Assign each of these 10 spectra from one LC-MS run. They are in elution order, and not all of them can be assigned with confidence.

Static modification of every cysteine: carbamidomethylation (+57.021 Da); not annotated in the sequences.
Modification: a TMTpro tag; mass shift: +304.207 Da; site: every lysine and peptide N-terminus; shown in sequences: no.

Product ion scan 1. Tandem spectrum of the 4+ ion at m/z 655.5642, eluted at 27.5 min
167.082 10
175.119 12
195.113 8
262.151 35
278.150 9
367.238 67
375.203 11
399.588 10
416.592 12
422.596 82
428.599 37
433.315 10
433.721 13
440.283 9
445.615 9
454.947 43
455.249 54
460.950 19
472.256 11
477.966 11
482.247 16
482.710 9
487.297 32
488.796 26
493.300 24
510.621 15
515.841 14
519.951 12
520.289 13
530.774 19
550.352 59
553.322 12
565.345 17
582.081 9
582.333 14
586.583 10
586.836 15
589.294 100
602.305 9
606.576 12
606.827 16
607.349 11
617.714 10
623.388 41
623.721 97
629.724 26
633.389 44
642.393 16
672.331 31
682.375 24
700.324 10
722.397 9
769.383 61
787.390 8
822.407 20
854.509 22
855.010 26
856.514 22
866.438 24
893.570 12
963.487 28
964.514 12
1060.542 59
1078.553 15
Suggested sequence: RKHS(ph)PS(ph)PPPPT(ph)PTESR [0.98]
Bond coverage: 5 of 15
Neutral mass: 2618.228 Da
Marked peaks: 175.119 y1, 262.151 y2, 433.721 y8-H3PO4^2, 482.247 y9-H3PO4^2, 482.710 y8^2, 515.841 b3^2, 530.774 y10-H3PO4^2, 550.352 b4-H3PO4^2, 589.294 y5, 672.331 y6-H3PO4, 682.375 b6-H3PO4^2, 769.383 y7-H3PO4, 866.438 y8-H3PO4, 963.487 y9-H3PO4, 1060.542 y10-H3PO4

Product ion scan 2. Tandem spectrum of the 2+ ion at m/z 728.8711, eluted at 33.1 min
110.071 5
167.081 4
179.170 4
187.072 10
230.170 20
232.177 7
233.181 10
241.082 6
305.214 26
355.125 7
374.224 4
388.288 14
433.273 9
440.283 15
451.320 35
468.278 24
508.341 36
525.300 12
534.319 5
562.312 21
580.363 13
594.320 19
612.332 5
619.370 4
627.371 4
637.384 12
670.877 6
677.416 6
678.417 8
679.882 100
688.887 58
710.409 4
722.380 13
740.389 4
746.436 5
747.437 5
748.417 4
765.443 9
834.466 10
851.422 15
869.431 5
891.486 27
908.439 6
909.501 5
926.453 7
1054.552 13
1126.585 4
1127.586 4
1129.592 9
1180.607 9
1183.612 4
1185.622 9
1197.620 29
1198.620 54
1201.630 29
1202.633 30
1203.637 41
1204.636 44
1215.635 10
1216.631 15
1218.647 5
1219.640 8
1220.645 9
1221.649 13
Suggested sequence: YGS(ph)QEGK [0.99]
Bond coverage: 6 of 6
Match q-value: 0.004
Neutral mass: 1455.728 Da
Marked peaks: 305.214 tag ion, 374.224 y4-H2O^2, 440.283 a1, 451.320 y1, 468.278 b1, 508.341 y2, 525.300 b2, 594.320 b3-H3PO4, 619.370 y3-H2O, 637.384 y3, 679.882 precursor-H3PO4^2, 722.380 b4-H3PO4, 747.437 y4-H2O, 748.417 y4-NH3, 765.443 y4, 834.466 y5-H3PO4, 851.422 b5-H3PO4, 891.486 y6-H3PO4, 908.439 b6-H3PO4

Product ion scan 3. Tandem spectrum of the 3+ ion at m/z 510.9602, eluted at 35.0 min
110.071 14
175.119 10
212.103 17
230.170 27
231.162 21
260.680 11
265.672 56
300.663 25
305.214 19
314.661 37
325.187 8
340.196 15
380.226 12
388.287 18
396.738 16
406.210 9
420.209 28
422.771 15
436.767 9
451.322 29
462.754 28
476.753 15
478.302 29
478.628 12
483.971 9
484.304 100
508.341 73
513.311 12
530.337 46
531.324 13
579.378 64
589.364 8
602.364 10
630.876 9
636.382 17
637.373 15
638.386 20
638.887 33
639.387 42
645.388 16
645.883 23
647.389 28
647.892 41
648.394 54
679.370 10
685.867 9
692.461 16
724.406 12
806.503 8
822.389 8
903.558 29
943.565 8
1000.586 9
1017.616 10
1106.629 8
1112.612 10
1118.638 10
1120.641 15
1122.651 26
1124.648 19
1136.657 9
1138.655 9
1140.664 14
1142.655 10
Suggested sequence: RS(ph)PNLAGK [0.99]
Bond coverage: 7 of 7
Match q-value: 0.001
Neutral mass: 1529.859 Da
Marked peaks: 231.162 b1^2, 265.672 b2-H3PO4^2, 305.214 tag ion, 314.661 b2^2, 325.187 internal-PNL, 420.209 b4^2, 451.322 y1, 476.753 b5^2, 478.302 precursor-H3PO4^3, 508.341 y2, 530.337 b2-H3PO4, 579.378 y3, 692.461 y4, 806.503 y5, 822.389 b4-NH3, 903.558 y6

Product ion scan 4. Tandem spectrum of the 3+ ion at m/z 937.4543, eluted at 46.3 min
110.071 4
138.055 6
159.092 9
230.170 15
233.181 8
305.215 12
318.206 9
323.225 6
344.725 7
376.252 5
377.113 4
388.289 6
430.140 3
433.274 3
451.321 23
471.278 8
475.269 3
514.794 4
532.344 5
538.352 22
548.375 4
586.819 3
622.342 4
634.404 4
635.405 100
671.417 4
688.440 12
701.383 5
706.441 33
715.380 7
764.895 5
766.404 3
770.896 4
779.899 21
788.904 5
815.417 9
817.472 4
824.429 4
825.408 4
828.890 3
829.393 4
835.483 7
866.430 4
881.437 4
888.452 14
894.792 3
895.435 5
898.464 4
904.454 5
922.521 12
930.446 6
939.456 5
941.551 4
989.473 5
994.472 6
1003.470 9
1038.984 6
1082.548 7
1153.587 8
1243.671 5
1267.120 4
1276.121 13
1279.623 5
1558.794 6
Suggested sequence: AGVRPSS(ph)SGSAWEACSEAPSK as its M+1 isotope [0.55]; alternatively AGVRPS(ph)SSGSAWEACSEAPSK as its M+1 isotope [0.40]
Neutral mass: 2809.341 Da (M+1 peak)
Marked peaks for the first candidate: 159.092 immonium W, 305.215 tag ion, 318.206 y3^2, 344.725 b4^2, 376.252 b1, 377.113 internal-CSE, 433.274 b2, 451.321 y1, 471.278 b7-H3PO4^2, 514.794 b8-H3PO4^2, 532.344 b3, 538.352 y2, 586.819 b10-H3PO4^2, 622.342 b11-H3PO4^2, 635.405 y3, 671.417 b4-NH3, 688.440 b4, 706.441 y4, 715.380 b12-H3PO4^2, 779.899 b13-H3PO4^2, 815.417 b14-H3PO4^2, 817.472 y5-H2O, 828.890 b13^2, 829.393 b13^2 13C, 835.483 y5, 895.435 b15-H3PO4^2, 922.521 y6, 941.551 b7-H3PO4, 1003.470 b17-H3PO4^2, 1038.984 b18-H3PO4^2, 1082.548 y7, 1153.587 y8, 1243.671 b11-H3PO4, 1558.794 b13-H3PO4

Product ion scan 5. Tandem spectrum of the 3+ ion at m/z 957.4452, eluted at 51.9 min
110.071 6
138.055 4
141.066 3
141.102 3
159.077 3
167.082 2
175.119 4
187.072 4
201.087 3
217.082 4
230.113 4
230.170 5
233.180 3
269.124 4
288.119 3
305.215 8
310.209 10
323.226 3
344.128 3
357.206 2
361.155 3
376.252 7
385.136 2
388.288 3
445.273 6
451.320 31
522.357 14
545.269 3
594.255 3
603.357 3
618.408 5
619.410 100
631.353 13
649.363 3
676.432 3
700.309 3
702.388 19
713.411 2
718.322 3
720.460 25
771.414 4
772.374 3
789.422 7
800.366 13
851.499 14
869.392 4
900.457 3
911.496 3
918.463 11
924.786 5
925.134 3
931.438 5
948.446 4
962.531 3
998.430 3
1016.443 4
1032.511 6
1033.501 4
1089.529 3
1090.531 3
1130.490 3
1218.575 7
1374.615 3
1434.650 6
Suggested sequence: AS(ph)WASENGETDAEGTQMTPAK as its M+1 isotope [0.99]
Bond coverage: 9 of 20
Neutral mass: 2869.314 Da (M+1 peak)
Marked peaks: 141.066 internal-AS-H2O, 159.077 internal-AS, 187.072 internal-GE, 201.087 internal-AE, 217.082 internal-SE, 230.113 internal-TQ, 288.119 internal-ASE, 305.215 tag ion, 310.209 y3^2, 361.155 internal-TQM, 376.252 b1, 445.273 b2-H3PO4, 451.320 y1, 522.357 y2, 619.410 y3, 631.353 b3-H3PO4, 702.388 b4-H3PO4, 720.460 y4, 772.374 a4, 789.422 b5-H3PO4, 800.366 b4, 851.499 y5, 869.392 b5-H2O, 918.463 b6-H3PO4, 962.531 y6-NH3, 998.430 b6-H2O, 1016.443 b6, 1032.511 b7-H3PO4, 1089.529 b8-H3PO4, 1090.531 b8-H3PO4 13C, 1130.490 b7, 1218.575 b9-H3PO4, 1434.650 b11-H3PO4

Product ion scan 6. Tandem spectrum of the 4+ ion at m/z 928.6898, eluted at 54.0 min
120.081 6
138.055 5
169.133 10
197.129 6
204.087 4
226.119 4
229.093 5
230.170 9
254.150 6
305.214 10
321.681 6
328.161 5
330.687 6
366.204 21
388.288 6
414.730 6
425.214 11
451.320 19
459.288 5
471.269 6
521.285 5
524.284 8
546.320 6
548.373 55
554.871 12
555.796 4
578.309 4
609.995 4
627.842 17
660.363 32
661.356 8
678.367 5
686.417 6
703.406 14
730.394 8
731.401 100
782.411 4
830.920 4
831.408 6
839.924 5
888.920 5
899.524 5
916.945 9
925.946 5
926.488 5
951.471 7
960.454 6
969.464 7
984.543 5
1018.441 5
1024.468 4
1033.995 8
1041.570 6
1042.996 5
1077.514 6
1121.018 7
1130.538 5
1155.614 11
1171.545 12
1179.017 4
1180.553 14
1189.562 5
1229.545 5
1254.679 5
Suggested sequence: QCN(deam)RCDNPFAEVTTLGCEVIYNGCPK [0.25]; alternatively QCNRCDN(deam)PFAEVTTLGCEVIYNGCPK [0.15]
Neutral mass: 3710.730 Da
Marked peaks for the first candidate: 120.081 immonium F, 305.214 tag ion, 451.320 y1, 548.373 y2, 578.309 y7^2, 627.842 y8^2, 1024.468 b5, 1155.614 y7, 1229.545 b18^2, 1254.679 y8

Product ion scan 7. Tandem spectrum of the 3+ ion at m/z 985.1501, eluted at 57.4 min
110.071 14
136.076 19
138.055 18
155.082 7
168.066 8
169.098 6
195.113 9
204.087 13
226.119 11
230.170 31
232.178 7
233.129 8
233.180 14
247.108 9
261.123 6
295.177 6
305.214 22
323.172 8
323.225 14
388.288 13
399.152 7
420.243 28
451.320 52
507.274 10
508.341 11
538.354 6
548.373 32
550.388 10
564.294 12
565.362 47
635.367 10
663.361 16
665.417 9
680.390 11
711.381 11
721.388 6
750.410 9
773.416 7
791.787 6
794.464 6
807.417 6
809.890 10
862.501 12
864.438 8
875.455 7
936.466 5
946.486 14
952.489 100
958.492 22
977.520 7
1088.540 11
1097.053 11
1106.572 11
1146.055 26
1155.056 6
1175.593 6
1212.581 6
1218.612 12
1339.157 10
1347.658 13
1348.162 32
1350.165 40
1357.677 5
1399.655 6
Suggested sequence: DSGVGSGLEAQESWERLS(ph)DGGK as its M+1 isotope [0.85]; alternatively DSGVGSGLEAQES(ph)WERLSDGGK as its M+1 isotope [0.15]
Bond coverage: 12 of 21
Neutral mass: 2952.428 Da (M+1 peak)
Marked peaks for the first candidate: 305.214 tag ion, 420.243 b1, 451.320 y1, 507.274 b2, 508.341 y2, 564.294 b3, 565.362 y3, 635.367 a4, 663.361 b4, 680.390 y4, 807.417 b6, 862.501 y6-H3PO4, 864.438 b7, 977.520 b8, 1106.572 b9

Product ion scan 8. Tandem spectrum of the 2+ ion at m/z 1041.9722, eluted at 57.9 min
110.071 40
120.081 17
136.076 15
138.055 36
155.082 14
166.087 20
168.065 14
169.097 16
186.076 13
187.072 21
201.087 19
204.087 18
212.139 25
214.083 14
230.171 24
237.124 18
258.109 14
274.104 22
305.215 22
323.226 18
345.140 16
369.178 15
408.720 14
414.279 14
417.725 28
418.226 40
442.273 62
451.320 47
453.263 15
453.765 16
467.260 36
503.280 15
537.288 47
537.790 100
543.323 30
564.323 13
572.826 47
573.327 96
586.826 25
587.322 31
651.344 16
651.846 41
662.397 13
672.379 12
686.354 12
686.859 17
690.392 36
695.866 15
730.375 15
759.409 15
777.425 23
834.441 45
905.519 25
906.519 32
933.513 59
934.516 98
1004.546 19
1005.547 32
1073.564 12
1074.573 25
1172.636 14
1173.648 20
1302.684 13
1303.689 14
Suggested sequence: HTFSGVAS(ph)VESSSGEAF [0.99]
Bond coverage: 9 of 16
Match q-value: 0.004
Neutral mass: 2081.930 Da
Marked peaks: 110.071 immonium H, 120.081 immonium F, 166.087 y1, 237.124 y2, 258.109 internal-GEA, 274.104 internal-SGE, 305.215 tag ion, 345.140 internal-SGEA, 414.279 a1, 442.273 b1, 537.288 b8-H3PO4^2, 543.323 b2, 586.826 b9-H3PO4^2, 587.322 b9-H3PO4^2 13C, 651.344 b10-H3PO4^2, 662.397 a3, 672.379 b3-H2O, 690.392 b3, 759.409 b4-H2O, 777.425 b4, 834.441 b5, 905.519 a6, 933.513 b6, 1004.546 b7, 1073.564 b8-H3PO4, 1172.636 b9-H3PO4, 1173.648 b9-H3PO4 13C

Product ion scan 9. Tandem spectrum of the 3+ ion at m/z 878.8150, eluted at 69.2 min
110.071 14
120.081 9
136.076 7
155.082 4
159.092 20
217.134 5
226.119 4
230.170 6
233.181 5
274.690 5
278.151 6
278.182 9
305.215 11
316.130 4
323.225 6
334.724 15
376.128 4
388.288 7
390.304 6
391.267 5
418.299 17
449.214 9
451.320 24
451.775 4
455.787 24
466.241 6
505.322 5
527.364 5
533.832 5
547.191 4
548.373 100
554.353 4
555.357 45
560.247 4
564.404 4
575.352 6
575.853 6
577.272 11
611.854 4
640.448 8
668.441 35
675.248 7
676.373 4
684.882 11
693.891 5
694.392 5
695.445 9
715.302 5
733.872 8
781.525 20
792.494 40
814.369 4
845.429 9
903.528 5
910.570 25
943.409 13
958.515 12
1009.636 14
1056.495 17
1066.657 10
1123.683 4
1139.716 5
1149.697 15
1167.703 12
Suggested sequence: LHIIEVGTPPT(ph)GNQPFPK as its M+1 isotope [0.70]; alternatively LHIIEVGT(ph)PPTGNQPFPK as its M+1 isotope [0.30]
Neutral mass: 2633.423 Da (M+1 peak)
Marked peaks for the first candidate: 110.071 immonium H, 120.081 immonium F, 226.119 internal-QP, 274.690 y2^2, 278.182 b2^2, 305.215 tag ion, 334.724 b3^2, 376.128 internal-PPT(ph), 390.304 a1, 391.267 b4^2, 418.299 b1, 451.320 y1, 455.787 b5^2, 505.322 b6^2, 527.364 a2, 533.832 b7^2, 547.191 internal-PPT(ph)GN, 548.373 y2, 555.357 b2, 575.352 b8-H2O^2, 575.853 b8-H2O^2 13C, 640.448 a3, 668.441 b3, 675.248 internal-PPT(ph)GNQ, 684.882 y10-H3PO4^2, 695.445 y3, 733.872 y10^2, 781.525 b4, 792.494 y4, 903.528 y5-NH3, 910.570 b5, 1009.636 b6, 1066.657 b7, 1139.716 a8, 1149.697 b8-H2O, 1167.703 b8

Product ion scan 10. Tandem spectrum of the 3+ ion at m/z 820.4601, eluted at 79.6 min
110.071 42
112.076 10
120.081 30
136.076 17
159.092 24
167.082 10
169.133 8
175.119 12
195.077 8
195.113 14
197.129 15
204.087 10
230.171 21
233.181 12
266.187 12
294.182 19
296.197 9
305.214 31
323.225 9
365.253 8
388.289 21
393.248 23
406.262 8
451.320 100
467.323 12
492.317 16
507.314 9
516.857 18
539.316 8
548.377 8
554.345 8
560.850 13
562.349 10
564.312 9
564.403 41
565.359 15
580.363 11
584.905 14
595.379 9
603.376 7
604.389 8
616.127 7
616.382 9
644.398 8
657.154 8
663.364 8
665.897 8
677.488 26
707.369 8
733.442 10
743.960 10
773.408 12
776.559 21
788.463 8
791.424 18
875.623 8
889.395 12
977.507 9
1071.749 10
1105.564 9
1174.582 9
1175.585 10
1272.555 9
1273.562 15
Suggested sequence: TTS(ph)SQWQSPPVVVILK as its M+1 isotope [0.55]; alternatively TTSS(ph)QWQSPPVVVILK as its M+1 isotope [0.40]
Neutral mass: 2458.358 Da (M+1 peak)
Marked peaks for the first candidate: 159.092 immonium W, 294.182 internal-PPV, 296.197 internal-PVV, 305.214 tag ion, 393.248 internal-PPVV, 406.262 b1, 451.320 y1, 492.317 internal-PPVVV, 507.314 b2, 564.403 y2, 584.905 y8^2, 663.364 b4-H3PO4, 677.488 y3, 776.559 y4, 791.424 b5-H3PO4, 875.623 y5, 889.395 b5, 977.507 b6-H3PO4, 1071.749 y7, 1105.564 b7-H3PO4, 1272.555 b8-H2O, 1273.562 b8-H2O 13C

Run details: The sample under study is from Homo sapiens. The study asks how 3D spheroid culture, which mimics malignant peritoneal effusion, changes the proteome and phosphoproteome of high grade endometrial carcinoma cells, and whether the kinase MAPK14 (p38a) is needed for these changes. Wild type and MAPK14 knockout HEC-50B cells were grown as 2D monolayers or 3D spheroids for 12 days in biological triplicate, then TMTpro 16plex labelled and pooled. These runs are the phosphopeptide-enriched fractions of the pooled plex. The sample: strain: HEC-50B; material: cells; time: 12 days culture; extract: phosphopeptides (Fe-NTA enrichment); mixed conditions: wild type and MAPK14 knockout, 2D monolayer and 3D spheroid; fraction: 2. Cleavage enzyme: trypsin. Fragment spectra were generated by HCD and measured on Orbitrap Exploris 480.